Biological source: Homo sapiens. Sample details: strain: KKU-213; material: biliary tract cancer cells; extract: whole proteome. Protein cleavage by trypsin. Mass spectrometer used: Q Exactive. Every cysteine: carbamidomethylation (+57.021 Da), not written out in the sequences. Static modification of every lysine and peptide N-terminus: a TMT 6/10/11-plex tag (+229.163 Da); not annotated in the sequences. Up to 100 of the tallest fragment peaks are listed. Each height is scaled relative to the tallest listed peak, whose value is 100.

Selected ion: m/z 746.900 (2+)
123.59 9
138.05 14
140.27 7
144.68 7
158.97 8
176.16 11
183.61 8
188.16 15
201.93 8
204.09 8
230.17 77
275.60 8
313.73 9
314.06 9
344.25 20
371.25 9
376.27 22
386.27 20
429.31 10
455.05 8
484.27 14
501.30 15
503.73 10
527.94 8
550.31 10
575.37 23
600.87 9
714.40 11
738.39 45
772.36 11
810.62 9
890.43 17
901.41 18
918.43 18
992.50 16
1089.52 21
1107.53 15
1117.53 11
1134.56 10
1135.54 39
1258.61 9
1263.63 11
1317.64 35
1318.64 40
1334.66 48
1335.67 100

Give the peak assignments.
y1	376.27
y3	575.37
y6	992.50
y7	1107.53
b1	386.27
b2	501.30
b5	918.43
b7	1117.53
y7-H2O	1089.52
b2-NH3	484.27
b4-NH3	772.36
b5-NH3	901.41
a5	890.43
precursor-NH3(2+)	738.39
cleaved tag	230.17

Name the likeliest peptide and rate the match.
RDCQEQAK (very likely, 90%)

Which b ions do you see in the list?
b1, b2, b5 and b7.

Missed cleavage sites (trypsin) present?
Yes, 1; the enzyme did not cut after R1.

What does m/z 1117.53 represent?
The identity of the m/z 1117.53 peak is b7: the first 7 residues (RDCQEQA), charge 1+.